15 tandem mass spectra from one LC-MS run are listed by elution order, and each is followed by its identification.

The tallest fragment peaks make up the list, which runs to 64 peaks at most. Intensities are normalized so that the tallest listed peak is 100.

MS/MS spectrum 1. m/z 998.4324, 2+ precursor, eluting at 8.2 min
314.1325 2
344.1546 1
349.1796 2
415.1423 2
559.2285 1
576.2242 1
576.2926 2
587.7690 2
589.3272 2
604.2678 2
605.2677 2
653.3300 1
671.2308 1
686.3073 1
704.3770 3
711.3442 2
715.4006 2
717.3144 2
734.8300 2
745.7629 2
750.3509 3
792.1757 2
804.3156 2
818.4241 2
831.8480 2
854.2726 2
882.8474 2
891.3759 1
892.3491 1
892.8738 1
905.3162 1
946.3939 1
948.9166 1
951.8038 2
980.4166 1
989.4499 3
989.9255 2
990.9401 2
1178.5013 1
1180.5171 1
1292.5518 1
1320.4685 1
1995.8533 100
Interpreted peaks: prec 1995.8533; y5 589.3272; prec-NH3(2+) 989.9255; y16-NH3(2+) 882.8474; b9 946.3939; y10 1178.5013; y11 1292.5518; b7-H2O 686.3073; y16(2+) 891.3759
Putative peptide: TIGSDETNQADDC(+57.02)NQTVK
Conf.: fairly high
Runners-up: none

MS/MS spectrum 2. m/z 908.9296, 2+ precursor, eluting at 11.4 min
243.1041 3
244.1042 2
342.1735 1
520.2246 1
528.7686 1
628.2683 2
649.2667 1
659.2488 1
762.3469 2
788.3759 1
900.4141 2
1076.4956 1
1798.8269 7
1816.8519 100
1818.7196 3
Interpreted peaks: prec 1816.8519; b2 243.1041; prec-NH3(2+) 900.4141; y6 762.3469; b6 628.2683; y4 520.2246; y5 649.2667; y9 1076.4956; b3 342.1735
Putative peptide: NQVNGDLGEKLEEEDK
Conf.: fairly high
Runners-up: none

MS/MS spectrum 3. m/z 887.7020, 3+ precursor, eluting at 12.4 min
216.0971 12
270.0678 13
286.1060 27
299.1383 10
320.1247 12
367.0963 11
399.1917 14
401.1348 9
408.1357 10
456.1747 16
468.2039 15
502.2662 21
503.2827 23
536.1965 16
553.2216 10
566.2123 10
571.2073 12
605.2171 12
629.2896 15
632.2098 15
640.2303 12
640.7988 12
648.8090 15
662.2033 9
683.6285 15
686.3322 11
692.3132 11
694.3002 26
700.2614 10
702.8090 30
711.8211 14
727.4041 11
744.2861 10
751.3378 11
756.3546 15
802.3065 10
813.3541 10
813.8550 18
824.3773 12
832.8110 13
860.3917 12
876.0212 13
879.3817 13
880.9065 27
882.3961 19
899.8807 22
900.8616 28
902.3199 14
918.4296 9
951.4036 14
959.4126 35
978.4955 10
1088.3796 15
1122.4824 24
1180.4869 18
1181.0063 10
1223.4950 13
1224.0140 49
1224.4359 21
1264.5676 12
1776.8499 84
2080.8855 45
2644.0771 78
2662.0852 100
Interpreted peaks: y17 2080.8855; y16(2+) 959.4126; b3-NH3 286.1060; y18(2+) 1122.4824; y14(2+) 13C 813.8550; y3 399.1917; y12-NH3(2+) 711.8211; y20(2+) 1223.4950; b2 216.0971; b6 744.2861; y14(2+) 813.3541; b4-NH3 401.1348
Putative peptide: NTSDYYYEDAGSNQYYVTQHDK
Conf.: fairly high
Runners-up: none

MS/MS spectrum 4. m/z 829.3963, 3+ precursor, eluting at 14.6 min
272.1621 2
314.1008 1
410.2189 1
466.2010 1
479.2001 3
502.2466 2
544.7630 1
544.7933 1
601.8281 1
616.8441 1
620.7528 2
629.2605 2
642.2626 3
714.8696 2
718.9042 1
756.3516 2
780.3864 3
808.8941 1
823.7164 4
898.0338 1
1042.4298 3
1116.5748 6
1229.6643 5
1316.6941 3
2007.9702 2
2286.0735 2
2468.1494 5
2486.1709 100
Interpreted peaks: prec 2486.1709; b11 1116.5748; b12 1229.6643; prec-NH3(3+) 823.7164; y9 1042.4298; y4 479.2001; b15(2+) 780.3864; b13 1316.6941; y5 642.2626; y11(2+) 629.2605; y21 2286.0735; b19 2007.9702; b10(2+) 502.2466; y11-NH3(2+) 620.7528; b3 272.1621; b16(2+) 808.8941
Putative peptide: SIAAGEHHSLILSQDGDLYSC(+57.02)GR
Conf.: high
Runners-up: none

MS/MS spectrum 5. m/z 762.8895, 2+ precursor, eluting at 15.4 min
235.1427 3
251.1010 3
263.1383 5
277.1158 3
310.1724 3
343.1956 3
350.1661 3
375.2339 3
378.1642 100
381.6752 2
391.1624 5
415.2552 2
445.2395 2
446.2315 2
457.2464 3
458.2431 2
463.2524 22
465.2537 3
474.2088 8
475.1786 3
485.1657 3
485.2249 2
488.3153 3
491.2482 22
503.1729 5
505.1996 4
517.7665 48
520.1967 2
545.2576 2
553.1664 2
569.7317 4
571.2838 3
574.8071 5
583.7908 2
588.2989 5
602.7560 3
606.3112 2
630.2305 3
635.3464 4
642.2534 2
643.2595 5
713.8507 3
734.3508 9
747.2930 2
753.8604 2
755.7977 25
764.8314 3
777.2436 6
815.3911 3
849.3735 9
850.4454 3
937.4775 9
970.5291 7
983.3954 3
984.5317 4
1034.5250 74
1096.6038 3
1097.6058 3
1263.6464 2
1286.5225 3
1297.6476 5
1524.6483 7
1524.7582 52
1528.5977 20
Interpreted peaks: b3 378.1642; y9 1034.5250; prec 1524.7582; y9(2+) 517.7665; a4 463.2524; b4 491.2482; y8 937.4775; y9-CH4SO 970.5291; b2 263.1383; b5 588.2989; y5 635.3464; y3 375.2339; a3 350.1661; y4 488.3153; a2 235.1427; y7 850.4454
Putative peptide: VYDIPSSQM(+15.99)LTVR
Conf.: high
Runners-up: none

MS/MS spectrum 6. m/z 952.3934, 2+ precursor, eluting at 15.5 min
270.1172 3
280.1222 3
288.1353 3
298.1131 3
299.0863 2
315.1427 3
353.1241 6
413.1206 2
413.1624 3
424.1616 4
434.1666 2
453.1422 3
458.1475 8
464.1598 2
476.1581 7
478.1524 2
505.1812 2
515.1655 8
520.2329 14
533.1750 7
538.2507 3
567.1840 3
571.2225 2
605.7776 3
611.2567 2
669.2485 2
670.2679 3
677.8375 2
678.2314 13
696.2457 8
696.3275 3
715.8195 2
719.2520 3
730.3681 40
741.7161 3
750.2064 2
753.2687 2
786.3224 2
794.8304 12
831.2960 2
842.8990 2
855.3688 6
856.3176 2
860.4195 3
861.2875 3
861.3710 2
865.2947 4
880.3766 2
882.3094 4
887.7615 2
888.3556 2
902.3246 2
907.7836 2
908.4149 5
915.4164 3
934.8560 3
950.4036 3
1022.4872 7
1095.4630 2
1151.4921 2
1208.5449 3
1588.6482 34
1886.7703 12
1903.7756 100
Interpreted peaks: prec 1903.7756; y6 730.3681; y13 1588.6482; y4 520.2329; b5-H2O 678.2314; y13(2+) 794.8304; b5 696.2457; b4-H2O 515.1655; b3-H2O 458.1475; y8 1022.4872; b3 476.1581; b4 533.1750; b7 882.3094; b2-H2O 298.1131; y10 1208.5449; a2 288.1353; a4 505.1812; y13-NH3(2+) 786.3224; b6 753.2687
Putative peptide: EWC(+57.02)GYGEYEPISEER
Conf.: high
Runners-up: none

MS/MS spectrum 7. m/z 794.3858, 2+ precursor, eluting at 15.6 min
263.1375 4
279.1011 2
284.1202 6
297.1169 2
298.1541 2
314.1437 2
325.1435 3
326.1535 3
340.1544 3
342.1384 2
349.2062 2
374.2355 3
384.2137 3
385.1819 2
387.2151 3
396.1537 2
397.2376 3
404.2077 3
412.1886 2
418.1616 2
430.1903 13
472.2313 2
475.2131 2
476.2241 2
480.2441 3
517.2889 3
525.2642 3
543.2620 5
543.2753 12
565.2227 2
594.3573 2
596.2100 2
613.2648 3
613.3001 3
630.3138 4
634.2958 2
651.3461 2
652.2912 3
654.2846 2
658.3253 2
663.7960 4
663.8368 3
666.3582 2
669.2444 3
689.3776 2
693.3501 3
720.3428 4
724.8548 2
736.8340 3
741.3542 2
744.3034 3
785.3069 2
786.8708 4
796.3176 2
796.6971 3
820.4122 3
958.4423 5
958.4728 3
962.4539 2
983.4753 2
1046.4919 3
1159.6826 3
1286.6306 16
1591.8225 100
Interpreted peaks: y10 1286.6306; b4 430.1903; b5 543.2753; b3-H2O 284.1202; b6 630.3138; y11(2+) 693.3501; b5-H2O 525.2642; y7 958.4728; y5 666.3582; b4-H2O 412.1886
Putative peptide: DSVQISYEYQSLR
Conf.: high
Runners-up: none

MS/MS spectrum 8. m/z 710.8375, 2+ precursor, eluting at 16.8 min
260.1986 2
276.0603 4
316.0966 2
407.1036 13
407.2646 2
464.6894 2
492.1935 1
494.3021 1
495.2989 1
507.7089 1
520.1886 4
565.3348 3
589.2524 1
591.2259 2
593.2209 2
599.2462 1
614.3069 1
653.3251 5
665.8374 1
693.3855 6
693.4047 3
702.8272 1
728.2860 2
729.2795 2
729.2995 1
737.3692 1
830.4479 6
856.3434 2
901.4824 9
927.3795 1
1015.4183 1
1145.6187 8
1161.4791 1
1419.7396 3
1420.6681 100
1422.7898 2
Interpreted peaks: prec 1420.6681; b3 407.1036; y9 901.4824; y11 1145.6187; y8 830.4479; y7 693.3855; y12(2+) 653.3251; b2 276.0603; b4 520.1886; y5 565.3348; b6 728.2860; b8 856.3434; y3 407.2646; b5 591.2259; y2 260.1986; b10(2+) 507.7089; y4 494.3021; b11 1161.4791; b9 927.3795; a4 492.1935
Putative peptide: DC(+57.02)MIAHGAASFLK
Conf.: high
Runners-up: none

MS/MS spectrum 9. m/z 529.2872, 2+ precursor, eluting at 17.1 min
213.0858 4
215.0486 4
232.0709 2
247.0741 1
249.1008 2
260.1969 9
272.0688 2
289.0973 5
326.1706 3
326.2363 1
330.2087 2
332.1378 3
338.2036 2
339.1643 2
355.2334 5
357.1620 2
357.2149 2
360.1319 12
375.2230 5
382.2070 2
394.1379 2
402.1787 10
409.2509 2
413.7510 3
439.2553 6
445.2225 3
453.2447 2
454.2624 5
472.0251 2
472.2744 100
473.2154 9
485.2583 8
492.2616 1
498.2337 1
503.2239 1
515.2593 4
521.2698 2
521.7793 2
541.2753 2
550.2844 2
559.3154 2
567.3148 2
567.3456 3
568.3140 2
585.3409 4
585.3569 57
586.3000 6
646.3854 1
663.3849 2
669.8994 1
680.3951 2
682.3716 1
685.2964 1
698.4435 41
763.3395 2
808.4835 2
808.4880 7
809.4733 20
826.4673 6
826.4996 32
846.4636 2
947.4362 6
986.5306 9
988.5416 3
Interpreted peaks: y4 472.2744; y5 585.3569; y6 698.4435; y7 826.4996; y7-NH3 809.4733; b3 360.1319; C(+57.02)QL internal 402.1787; b4 473.2154; y2 260.1969; y8 986.5306; y8-NH3(2+) 485.2583; y7-H2O 808.4880; b5 586.3000; LLPD internal 439.2553; y3 375.2230; C(+57.02)Q internal 289.0973; y4-H2O 454.2624; QLL internal 355.2334; C(+57.02)QLL internal 515.2593; PD internal 213.0858; LPD internal 326.1706; a4 445.2225; y7(2+) 413.7510; a3 332.1378; y5-H2O 567.3456; y3-H2O 357.2149; b2 232.0709
Putative peptide: AC(+57.02)QLLPDLK
Conf.: high
Runners-up: none

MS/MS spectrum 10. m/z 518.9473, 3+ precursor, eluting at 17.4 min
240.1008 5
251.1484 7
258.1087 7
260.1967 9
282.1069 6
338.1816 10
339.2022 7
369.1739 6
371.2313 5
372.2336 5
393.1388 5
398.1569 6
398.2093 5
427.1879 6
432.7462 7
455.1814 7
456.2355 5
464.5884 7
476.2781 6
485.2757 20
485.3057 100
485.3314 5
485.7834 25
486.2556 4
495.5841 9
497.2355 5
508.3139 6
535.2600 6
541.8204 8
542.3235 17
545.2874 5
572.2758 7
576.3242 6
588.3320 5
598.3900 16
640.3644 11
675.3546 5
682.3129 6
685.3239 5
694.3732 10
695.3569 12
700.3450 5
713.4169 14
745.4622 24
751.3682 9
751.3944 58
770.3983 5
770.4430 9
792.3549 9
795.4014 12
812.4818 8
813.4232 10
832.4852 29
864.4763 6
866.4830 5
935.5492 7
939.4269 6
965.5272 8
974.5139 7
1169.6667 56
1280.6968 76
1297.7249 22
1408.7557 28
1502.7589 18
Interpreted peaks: y4 485.3057; y11-NH3 1280.6968; y10 1169.6667; y7 832.4852; y12-NH3 1408.7557; y6 745.4622; y11 1297.7249; y8(2+) 485.2757; y5 598.3900; y11-H2O(2+) 640.3644; SLH internal 338.1816; y2 260.1967; b7-H2O 792.3549; y9(2+) 541.8204; b4-H2O 455.1814; LH internal 251.1484; b2 258.1087; LPQ internal 339.2022; y8-H2O(2+) 476.2781; b8-H2O 939.4269; y10-H2O(2+) 576.3242; b2-H2O 240.1008; y3-NH3 371.2313
Putative peptide: EQQSLHSFLPQIK
Conf.: high
Runners-up: none

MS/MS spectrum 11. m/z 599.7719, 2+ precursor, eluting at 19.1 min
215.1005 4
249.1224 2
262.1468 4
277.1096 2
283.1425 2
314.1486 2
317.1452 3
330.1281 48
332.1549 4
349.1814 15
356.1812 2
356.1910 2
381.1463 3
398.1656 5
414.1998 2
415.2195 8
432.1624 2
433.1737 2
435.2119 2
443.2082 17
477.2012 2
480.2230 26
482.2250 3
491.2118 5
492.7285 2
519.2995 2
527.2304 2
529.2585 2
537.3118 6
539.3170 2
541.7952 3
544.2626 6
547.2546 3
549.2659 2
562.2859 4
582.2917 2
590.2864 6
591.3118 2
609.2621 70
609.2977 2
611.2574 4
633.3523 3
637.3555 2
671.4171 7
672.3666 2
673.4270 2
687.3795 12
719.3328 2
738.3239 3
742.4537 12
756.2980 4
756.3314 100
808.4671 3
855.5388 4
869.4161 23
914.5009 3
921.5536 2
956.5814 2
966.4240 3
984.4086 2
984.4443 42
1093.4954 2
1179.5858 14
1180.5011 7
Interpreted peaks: y6 756.3314; y5 609.2621; b3 330.1281; y8 984.4443; y4 480.2230; y7 869.4161; b4 443.2082; y3 349.1814; a4 415.2195; b5 590.2864; a5 562.2859; b2 215.1005; y3-NH3 332.1549; y2 262.1468; y8-H2O 966.4240; y6-H2O 738.3239; b6 719.3328; y7(2+) 435.2119; y8(2+) 492.7285
Putative peptide: DVDLFEMSSR
Conf.: high
Runners-up: none

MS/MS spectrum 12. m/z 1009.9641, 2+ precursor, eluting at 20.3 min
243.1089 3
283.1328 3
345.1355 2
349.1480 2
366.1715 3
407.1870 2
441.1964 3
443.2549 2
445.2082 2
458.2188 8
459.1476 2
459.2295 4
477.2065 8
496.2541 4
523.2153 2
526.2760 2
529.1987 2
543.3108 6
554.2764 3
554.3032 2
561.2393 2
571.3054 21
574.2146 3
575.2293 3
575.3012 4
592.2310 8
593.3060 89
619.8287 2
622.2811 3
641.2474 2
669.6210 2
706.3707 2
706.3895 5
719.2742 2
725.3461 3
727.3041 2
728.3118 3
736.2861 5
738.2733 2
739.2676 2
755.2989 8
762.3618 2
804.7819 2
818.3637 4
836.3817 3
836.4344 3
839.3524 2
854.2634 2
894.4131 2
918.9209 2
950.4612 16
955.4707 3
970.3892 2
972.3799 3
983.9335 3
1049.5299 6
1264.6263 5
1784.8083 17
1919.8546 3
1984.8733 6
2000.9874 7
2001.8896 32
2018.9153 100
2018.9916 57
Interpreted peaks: prec 2018.9153; y4 593.3060; y14 1784.8083; y7 950.4612; b6 755.2989; b4 477.2065; b5 592.2310; y8 1049.5299; y10 1264.6263; y5 706.3895; y3 496.2541; b8 970.3892; b6-NH3 738.2733; b3 349.1480; a6 727.3041
Putative peptide: SFNQDYNTVDELPWYK
Conf.: high
Runners-up: none

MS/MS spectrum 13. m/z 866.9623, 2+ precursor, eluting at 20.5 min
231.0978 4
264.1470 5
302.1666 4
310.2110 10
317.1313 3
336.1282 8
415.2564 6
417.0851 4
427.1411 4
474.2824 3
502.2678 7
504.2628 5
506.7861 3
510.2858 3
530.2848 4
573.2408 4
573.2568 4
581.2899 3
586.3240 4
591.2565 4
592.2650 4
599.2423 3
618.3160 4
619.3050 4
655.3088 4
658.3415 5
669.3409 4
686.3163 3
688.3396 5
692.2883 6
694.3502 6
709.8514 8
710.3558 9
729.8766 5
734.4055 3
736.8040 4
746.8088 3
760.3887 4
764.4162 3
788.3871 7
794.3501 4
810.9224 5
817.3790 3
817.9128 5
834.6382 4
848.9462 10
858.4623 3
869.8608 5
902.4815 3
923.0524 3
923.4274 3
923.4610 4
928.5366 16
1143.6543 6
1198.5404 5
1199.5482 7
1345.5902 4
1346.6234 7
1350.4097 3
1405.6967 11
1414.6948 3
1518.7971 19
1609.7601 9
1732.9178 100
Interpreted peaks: prec 1732.9178; y14 1518.7971; y8 928.5366; y13 1405.6967; b3-H2O 310.2110; b4 415.2564; y13-H2O(2+) 694.3502; b5 530.2848; y9-NH3(2+) 506.7861; prec-NH3(2+) 858.4623
Putative peptide: LTLSDSSTPLTEDLIK
Conf.: fairly high
Runners-up: none

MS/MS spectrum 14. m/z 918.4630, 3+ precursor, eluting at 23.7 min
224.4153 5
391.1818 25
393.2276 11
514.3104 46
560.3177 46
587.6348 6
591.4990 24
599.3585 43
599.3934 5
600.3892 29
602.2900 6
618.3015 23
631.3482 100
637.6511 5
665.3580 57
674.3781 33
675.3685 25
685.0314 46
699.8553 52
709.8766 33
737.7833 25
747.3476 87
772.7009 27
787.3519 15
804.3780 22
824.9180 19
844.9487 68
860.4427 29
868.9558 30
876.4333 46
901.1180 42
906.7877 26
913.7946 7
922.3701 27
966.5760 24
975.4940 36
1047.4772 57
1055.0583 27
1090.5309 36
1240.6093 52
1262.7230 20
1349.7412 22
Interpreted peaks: y13(2+) 747.3476; b13-H2O(2+) 665.3580; b19(2+) 975.4940; b13(2+) 674.3781; y3 391.1818; y5 618.3015; y6 804.3780; y6-NH3 787.3519; b7(2+) 393.2276; b5 599.3934
Putative peptide: KLPLFEGLAYGASSTEADVWNIDEK
Conf.: fairly high
Runners-up: none

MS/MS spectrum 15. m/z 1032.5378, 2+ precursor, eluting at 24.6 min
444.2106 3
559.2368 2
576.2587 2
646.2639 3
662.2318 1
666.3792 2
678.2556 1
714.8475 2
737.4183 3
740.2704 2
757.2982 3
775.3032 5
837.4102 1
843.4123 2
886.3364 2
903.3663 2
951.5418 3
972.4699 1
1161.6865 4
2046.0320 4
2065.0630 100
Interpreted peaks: b7 775.3032; y11 1161.6865; b4 444.2106; b6 646.2639; b7-H2O 757.2982; y7 737.4183; y9 951.5418; b5 559.2368; y6 666.3792; b8-NH3 886.3364; b8 903.3663
Putative peptide: SENIDSEQPITIAASFLTK
Conf.: fairly high
Runners-up: none

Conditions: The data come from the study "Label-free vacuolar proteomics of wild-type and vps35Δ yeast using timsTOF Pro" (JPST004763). The sample was sourced from Saccharomyces cerevisiae. Isolated vacuoles digested with the iST kit; label-free DDA-PASEF on a timsTOF Pro; searched against UniProt yeast with PEAKS Studio X at 1% FDR. Sample details: strain: BY4741; material: isolated vacuoles; genotype: vps35 deletion; time: stationary phase. The enzyme used for digestion was trypsin. Spectra were acquired on timsTOF Pro.